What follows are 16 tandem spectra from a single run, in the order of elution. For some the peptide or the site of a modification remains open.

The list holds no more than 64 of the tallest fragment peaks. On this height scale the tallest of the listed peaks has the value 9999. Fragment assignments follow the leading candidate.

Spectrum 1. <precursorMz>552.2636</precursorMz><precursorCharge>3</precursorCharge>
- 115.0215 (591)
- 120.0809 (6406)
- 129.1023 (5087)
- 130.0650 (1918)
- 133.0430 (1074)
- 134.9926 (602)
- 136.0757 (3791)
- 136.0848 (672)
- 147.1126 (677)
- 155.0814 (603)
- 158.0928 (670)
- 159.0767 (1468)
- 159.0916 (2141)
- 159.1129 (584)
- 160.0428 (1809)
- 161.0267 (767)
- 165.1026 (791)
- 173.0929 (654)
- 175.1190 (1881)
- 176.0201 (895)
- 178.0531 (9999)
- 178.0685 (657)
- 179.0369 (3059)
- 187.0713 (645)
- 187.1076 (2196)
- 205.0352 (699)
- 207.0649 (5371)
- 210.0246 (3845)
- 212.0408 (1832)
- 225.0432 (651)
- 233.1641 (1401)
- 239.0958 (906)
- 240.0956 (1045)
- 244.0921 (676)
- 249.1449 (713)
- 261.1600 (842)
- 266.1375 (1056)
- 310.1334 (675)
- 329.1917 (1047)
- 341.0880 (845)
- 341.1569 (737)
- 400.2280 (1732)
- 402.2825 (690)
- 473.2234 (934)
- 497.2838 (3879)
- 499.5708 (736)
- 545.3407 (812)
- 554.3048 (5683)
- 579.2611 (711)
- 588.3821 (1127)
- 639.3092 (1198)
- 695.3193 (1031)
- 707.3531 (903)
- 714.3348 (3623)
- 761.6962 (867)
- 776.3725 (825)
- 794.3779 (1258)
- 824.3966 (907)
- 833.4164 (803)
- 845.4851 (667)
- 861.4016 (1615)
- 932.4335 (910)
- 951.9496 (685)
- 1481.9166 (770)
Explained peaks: y1 +R = 175.1190, y3 +GP = 329.1917, y3²⁺ = 165.1026, y4 +A = 400.2280, y5 +P = 497.2838, y5²⁺ = 249.1449, y6 +G = 554.3048, y7 +C(+57.02) = 714.3348, y8 +F = 861.4016, y9 +A = 932.4335, b7 = 794.3779, y1-NH3 = 158.0928, b7-H2O = 776.3725, imm(F) = 120.0809, imm(C(cam)) = 133.0430, imm(Y) = 136.0757, imm(W) = 159.0916
Proposed peptides: {"SKYGWTAFC(+57.02)GPAGPR": 0.99}

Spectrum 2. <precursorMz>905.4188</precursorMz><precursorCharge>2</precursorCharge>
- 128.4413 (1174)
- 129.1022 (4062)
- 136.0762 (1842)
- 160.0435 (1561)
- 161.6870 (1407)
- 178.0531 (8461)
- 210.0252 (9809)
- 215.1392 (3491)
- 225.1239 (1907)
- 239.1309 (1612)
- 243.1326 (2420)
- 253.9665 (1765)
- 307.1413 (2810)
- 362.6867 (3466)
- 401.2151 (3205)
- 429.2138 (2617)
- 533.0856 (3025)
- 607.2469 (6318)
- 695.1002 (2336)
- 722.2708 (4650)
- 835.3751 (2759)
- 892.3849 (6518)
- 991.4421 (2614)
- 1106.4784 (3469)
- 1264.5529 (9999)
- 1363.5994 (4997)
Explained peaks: y2 +C(+57.02)K = 307.1413, y5 +ADN = 607.2469, y6 +D = 722.2708, y7 +L = 835.3751, y8 +G = 892.3849, y9 +V = 991.4421, y10 +D = 1106.4784, y12 +SA = 1264.5529, y13 +V = 1363.5994, b2 +EI = 243.1326, y1-H2O = 129.1022, b2-H2O = 225.1239, b4-H2O = 429.2138, a2 = 215.1392
Proposed peptides: {"EIGFVSADVGLDADNC(+57.02)K": 0.99}

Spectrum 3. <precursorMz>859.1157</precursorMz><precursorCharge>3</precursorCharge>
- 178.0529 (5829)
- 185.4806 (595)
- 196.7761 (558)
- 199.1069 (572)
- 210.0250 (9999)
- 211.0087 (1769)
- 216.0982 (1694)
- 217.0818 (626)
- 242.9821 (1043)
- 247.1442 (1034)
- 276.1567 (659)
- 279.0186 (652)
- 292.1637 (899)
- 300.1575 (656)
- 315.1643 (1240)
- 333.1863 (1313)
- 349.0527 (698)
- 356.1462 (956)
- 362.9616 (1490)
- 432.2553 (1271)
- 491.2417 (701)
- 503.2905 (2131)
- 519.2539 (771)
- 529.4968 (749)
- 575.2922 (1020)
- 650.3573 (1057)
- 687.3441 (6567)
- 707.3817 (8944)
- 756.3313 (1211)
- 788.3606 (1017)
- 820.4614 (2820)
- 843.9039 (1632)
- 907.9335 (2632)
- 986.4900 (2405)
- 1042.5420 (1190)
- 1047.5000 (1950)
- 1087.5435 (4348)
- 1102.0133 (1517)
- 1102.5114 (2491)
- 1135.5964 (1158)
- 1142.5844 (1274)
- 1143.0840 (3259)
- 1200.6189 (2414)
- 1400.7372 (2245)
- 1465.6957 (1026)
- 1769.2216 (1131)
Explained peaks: y2 +EK = 276.1567, y4 +GW = 519.2539, y6 +PA = 687.3441, y9 +GEL = 986.4900, y10 +T = 1087.5435, y11 +I = 1200.6189, y13 +SI = 1400.7372, y21²⁺ = 1142.5844, b2 +KY = 292.1637, b9 = 1047.5000, PEE internal = 356.1462, y21²⁺ isotope = 1143.0840
Proposed peptides: {"KYPEEASELKSIITGELPAGWEK": 0.90}

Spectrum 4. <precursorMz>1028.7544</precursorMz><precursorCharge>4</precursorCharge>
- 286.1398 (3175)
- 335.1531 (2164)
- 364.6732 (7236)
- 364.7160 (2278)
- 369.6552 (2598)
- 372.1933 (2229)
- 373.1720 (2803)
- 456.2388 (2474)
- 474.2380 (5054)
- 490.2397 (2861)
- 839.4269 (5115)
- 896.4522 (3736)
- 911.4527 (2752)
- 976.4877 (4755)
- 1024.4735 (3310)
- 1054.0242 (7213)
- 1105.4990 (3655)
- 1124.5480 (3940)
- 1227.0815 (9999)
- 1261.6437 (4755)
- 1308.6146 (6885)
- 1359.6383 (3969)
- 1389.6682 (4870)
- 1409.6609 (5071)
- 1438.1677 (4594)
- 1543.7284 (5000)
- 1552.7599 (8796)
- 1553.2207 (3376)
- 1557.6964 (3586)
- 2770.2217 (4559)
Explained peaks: y4 = 474.2380, y18²⁺ = 1054.0242, y21²⁺ +SC(+57.02)V = 1227.0815, y22²⁺ +Y = 1308.6146, y24²⁺ +TT = 1409.6609, y25²⁺ +G = 1438.1677, b4 = 372.1933, b9 = 839.4269, b10 +G = 896.4522, b12 +ID = 1124.5480, y27-NH3²⁺ = 1543.7284, parent-NH3⁴⁺ = 1024.4735, GID internal = 286.1398
Proposed peptides: {"(+42.01)-SGKGEGPAIGIDLGTTYSC(+57.02)VGVWQHDRVEIIANDQGNR": 0.90}

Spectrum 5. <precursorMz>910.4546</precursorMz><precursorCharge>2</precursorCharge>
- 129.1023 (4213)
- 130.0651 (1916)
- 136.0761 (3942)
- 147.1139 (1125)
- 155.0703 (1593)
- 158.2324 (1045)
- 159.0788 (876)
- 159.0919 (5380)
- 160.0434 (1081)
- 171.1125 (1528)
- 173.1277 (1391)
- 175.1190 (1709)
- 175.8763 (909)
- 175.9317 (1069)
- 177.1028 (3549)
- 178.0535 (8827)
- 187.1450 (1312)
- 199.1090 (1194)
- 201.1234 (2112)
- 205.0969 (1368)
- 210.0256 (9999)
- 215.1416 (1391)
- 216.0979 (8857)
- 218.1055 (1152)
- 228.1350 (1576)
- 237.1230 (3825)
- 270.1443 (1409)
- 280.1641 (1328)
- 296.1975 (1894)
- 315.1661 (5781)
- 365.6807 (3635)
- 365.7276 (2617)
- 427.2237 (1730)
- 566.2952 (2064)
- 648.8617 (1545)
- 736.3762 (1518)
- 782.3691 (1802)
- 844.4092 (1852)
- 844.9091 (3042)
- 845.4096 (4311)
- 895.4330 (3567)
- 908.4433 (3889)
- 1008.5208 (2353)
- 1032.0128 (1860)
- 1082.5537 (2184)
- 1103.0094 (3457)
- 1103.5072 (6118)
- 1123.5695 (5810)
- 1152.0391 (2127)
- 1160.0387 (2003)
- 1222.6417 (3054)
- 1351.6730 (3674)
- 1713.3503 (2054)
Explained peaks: y1 +R = 175.1190, y4 +DLY = 566.2952, y6 +TD = 782.3691, y9 +DLI = 1123.5695, y10 +V = 1222.6417, y11 +E = 1351.6730, b9-NH3 = 908.4433, imm(Y) = 136.0761
Proposed peptides: {"GNPTVEVDLITDDLYR": 0.90}

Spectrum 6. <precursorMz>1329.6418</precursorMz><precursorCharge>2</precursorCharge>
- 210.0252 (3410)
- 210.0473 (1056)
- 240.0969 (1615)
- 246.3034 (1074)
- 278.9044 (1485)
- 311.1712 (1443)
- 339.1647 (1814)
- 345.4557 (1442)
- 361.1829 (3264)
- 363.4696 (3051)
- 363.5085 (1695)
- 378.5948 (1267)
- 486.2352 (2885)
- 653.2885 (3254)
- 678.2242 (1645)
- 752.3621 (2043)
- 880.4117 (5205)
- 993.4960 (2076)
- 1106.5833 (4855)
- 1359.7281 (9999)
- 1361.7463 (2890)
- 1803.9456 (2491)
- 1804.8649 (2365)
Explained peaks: y3 +GER = 361.1829, y5 +YE = 653.2885, y6 +V = 752.3621, y7 +Q = 880.4117, y8 +I = 993.4960, y9 +L = 1106.5833, y12 +PGV = 1359.7281, b2-H2O = 240.0969, b3-H2O = 339.1647, b4-H2O = 486.2352
Proposed peptides: {"EQVFSTYSDNQPGVLIQVYEGER": 0.90}

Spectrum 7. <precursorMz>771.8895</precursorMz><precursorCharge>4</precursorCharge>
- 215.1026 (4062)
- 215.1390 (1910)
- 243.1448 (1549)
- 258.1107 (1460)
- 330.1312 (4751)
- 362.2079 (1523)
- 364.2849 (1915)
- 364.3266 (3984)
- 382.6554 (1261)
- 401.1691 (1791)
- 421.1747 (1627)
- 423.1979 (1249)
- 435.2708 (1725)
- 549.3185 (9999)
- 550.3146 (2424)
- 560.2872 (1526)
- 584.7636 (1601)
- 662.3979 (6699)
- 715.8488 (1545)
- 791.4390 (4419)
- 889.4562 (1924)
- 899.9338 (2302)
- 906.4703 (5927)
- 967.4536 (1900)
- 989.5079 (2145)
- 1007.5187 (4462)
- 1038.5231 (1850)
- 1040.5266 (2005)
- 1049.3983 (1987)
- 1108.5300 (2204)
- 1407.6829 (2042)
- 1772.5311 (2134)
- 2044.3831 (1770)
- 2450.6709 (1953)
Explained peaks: y3 +FLR = 435.2708, y4 +N = 549.3185, y5 +I = 662.3979, y6 +E = 791.4390, y7 +D = 906.4703, y8 +T = 1007.5187, b2 +DV = 215.1026, b3 +D = 330.1312, b4 +A = 401.1691, y7-NH3 = 889.4562, y8-H2O = 989.5079, TL internal = 215.1390, NK internal = 243.1448, DAA internal = 258.1107, DAAY internal = 421.1747
Proposed peptides: {"DVDAAYMNKVELQAKADTLTDEINFLR as its M+1 isotope": 0.90}

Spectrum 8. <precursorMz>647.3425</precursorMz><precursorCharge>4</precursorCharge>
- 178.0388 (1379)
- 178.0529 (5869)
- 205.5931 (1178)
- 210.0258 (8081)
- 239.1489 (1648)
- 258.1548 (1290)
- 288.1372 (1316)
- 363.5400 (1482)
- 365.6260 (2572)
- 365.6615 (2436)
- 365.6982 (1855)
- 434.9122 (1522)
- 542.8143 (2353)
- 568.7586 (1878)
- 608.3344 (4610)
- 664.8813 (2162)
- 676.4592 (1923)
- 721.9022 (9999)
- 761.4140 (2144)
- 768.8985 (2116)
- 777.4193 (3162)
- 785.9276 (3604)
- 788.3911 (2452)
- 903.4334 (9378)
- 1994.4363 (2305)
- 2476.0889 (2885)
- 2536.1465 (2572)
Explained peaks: y10²⁺ = 542.8143, y11²⁺ +M = 608.3344, y12²⁺ +L = 664.8813, y13²⁺ +N = 721.9022, y14²⁺ +Q = 785.9276, b2 +RT = 258.1548, b8 = 788.3911, b9 +D = 903.4334, y14-NH3²⁺ = 777.4193
Proposed peptides: {"RTPGFTGADLQNLMNEAAILAARR": 0.90}

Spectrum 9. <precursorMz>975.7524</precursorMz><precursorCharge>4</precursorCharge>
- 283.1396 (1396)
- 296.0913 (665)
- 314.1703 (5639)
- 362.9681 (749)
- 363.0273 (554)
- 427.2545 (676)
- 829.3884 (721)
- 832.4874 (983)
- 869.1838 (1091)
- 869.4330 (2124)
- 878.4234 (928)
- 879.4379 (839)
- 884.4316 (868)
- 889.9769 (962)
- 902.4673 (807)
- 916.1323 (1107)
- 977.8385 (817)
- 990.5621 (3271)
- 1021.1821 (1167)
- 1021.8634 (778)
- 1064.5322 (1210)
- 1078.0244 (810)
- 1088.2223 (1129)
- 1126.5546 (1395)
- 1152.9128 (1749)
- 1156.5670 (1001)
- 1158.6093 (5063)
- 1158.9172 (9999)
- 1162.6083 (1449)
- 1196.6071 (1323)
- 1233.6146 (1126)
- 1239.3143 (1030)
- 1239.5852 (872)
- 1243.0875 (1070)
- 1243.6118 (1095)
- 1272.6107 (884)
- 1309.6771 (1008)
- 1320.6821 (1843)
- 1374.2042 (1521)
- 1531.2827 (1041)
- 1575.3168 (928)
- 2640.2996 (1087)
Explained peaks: y8 = 832.4874, y10 +GT = 990.5621, y12 +GD = 1162.6083, y14 +SA = 1320.6821, y26²⁺ = 1309.6771, y28³⁺ +GA = 916.1323, y30³⁺ +NA = 977.8385, y32³⁺ +ME = 1064.5322, y33³⁺ +A = 1088.2223, y37³⁺ = 1239.3143, b3 +AIE = 314.1703, b4 +L = 427.2545, PNA internal = 283.1396
Proposed peptides: {"AIELPNAMENAGAALIREVASKTNDSAGDGTTTASILAR": 0.90}

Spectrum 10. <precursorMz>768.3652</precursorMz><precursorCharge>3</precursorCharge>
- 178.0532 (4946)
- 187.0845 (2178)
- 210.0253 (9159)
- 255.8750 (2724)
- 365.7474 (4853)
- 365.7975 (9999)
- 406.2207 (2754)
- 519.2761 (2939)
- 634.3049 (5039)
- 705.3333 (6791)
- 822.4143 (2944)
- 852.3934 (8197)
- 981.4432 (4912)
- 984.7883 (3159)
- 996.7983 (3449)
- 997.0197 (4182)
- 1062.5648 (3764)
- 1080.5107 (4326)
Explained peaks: y4 = 519.2761, y5 +D = 634.3049, y6 +A = 705.3333, y7 +F = 852.3934, y8 +E = 981.4432, y9 +V = 1080.5107
Proposed peptides: {"AGAGSATLSMAYAAVEFADAC(+57.02)LR": 0.90}

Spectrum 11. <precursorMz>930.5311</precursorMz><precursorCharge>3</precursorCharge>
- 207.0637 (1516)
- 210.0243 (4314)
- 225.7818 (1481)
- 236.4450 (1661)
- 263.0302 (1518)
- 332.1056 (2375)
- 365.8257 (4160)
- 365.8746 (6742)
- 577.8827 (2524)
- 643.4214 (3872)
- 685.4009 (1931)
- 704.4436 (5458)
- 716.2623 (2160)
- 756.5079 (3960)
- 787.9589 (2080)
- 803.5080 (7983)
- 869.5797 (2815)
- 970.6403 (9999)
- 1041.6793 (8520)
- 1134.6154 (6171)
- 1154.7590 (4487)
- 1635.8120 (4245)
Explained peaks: y5 = 643.4214, y6 +I = 756.5079, y7 +L = 869.5797, y8 +T = 970.6403, y9 +A = 1041.6793, y10 +L = 1154.7590, y10²⁺ = 577.8827, b6 = 704.4436, b7 +V = 803.5080, b10 +SED = 1134.6154, b15 = 1635.8120, SED internal = 332.1056
Proposed peptides: {"(-17.03)-QRPLLIVSEDVESDALATLILNKLR": 0.90}

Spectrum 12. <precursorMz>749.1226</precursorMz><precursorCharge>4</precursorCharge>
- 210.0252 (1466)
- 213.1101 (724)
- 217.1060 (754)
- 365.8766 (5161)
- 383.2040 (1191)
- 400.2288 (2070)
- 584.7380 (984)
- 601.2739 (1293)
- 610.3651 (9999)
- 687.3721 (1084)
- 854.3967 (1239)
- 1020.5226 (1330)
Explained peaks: y3 +PQR = 400.2288, y5 +PI = 610.3651, b5 = 601.2739, b14²⁺ = 854.3967, y3-NH3 = 383.2040
Proposed peptides: {"GDNKWVDKIYELMDAVDDYIPIPQR": 0.60, "other": 0.40}

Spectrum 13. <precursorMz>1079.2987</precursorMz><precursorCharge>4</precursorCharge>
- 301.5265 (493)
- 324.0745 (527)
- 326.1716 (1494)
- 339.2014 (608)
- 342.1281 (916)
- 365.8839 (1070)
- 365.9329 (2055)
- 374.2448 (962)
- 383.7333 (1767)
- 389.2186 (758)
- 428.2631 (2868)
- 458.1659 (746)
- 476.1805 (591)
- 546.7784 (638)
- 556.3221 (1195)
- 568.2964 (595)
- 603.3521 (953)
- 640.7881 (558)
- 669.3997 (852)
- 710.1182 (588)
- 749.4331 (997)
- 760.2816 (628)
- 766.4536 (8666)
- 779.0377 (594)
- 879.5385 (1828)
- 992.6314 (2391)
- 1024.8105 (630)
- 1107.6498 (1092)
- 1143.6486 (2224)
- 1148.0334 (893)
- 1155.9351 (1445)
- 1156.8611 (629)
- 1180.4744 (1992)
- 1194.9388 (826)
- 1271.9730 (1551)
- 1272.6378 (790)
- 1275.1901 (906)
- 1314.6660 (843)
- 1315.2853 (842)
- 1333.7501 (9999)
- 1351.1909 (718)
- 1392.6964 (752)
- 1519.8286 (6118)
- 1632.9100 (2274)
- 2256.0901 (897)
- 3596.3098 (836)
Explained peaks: y4 = 428.2631, y5 +Q = 556.3221, y6 +L = 669.3997, y7 +P = 766.4536, y7²⁺ = 383.7333, y8 +L = 879.5385, y9 +I = 992.6314, y10 +D = 1107.6498, y12 +PE = 1333.7501, y13 +W = 1519.8286, y14 +I = 1632.9100, y20²⁺ = 1143.6486, y30³⁺ = 1155.9351, b3 +LFI = 374.2448, b5 +QT = 603.3521, y7-NH3 = 749.4331, DPL internal = 326.1716, PLQ internal = 339.2014, PED internal = 342.1281, FIQ internal = 389.2186, QTMD internal = 476.1805, PEDIL internal = 568.2964
Proposed peptides: {"LFIQTMDPADEDKFDFDPLDVTKIWPEDILPLQPVGR": 0.90}

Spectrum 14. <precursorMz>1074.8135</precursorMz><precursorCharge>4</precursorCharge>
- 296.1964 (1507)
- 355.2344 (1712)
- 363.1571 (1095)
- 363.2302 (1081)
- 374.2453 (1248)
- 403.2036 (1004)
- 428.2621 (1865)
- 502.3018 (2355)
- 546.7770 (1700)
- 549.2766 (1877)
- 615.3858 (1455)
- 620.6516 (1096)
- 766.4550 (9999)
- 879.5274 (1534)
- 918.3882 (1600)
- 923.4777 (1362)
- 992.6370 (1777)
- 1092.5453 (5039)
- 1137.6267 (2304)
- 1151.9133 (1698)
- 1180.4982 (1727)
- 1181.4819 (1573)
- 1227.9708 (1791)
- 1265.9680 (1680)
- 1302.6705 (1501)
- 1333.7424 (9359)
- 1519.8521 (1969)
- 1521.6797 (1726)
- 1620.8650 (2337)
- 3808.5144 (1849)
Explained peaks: y4 = 428.2621, y7 +PLQ = 766.4550, y8 +L = 879.5274, y9 +I = 992.6370, y12 +PED = 1333.7424, y14 +TW = 1620.8650, y20²⁺ = 1137.6267, y30³⁺ = 1151.9133, b3 +LFI = 374.2453, b4 +Q = 502.3018, b5 +I = 615.3858, IQI internal = 355.2344
Proposed peptides: {"LFIQIIDPADEDKFDFDPLDVTKTWPEDILPLQPVGR": 0.90}

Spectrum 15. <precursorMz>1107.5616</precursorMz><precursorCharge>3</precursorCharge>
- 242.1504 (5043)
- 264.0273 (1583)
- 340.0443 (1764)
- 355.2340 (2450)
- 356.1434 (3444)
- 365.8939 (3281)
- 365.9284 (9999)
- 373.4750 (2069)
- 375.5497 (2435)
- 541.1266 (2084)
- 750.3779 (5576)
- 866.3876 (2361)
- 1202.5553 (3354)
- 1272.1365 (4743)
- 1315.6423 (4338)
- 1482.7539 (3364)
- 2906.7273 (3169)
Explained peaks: y6 = 750.3779, y10 = 1202.5553, y11 +I = 1315.6423, b2 +QL = 242.1504, b3 +I = 355.2340, PEE internal = 356.1434
Proposed peptides: {"QLIYNFPEELFADAGILAIEHADFEGIER": 0.60, "other": 0.40}

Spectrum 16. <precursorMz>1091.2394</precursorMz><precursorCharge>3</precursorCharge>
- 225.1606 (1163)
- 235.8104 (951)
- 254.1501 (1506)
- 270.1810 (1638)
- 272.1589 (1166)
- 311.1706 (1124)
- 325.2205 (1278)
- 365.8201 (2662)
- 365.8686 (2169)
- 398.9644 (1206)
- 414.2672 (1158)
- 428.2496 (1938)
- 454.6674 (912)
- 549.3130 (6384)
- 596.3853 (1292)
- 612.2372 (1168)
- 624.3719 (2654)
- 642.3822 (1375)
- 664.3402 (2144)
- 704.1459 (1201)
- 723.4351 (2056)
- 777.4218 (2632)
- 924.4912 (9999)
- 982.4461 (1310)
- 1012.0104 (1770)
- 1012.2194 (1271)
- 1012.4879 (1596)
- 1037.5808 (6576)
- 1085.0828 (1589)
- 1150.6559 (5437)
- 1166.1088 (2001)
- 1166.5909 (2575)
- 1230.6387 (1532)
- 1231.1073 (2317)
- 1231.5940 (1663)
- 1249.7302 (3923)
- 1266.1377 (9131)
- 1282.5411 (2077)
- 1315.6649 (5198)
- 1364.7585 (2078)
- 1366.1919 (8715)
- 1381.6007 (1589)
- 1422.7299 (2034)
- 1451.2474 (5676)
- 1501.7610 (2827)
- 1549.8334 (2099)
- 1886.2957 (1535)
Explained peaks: y4 = 549.3130, y5 +D = 664.3402, y6 +I = 777.4218, y7 +F = 924.4912, y8 +L = 1037.5808, y9 +L = 1150.6559, y10 +V = 1249.7302, y11 +D = 1364.7585, y13 +GQ = 1549.8334, y21²⁺ = 1266.1377, y22²⁺ +V = 1315.6649, y23²⁺ +T = 1366.1919, y24²⁺ +L = 1422.7299, y25²⁺ +G = 1451.2474, y26²⁺ +T = 1501.7610, b3 +VGL = 270.1810, b5 +TG = 428.2496, b7 +LT = 642.3822, b7-H2O = 624.3719, b8-H2O = 723.4351, GLT-H2O internal = 254.1501, GLT internal = 272.1589
Proposed peptides: {"VGLTGLTVAEYFRDAEGQDVLLFIDNIFR": 0.99}

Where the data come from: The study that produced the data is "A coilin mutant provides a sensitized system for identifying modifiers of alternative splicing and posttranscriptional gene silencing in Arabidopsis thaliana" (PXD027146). Sample from Arabidopsis thaliana. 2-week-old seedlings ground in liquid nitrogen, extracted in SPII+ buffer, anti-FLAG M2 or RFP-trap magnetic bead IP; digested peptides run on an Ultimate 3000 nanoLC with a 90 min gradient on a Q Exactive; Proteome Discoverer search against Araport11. Conditions of this sample: strain: Col-0; material: seedlings; time: 2 weeks old. Protein cleavage by trypsin. The instrument was Q Exactive, and the fragmentation method was HCD.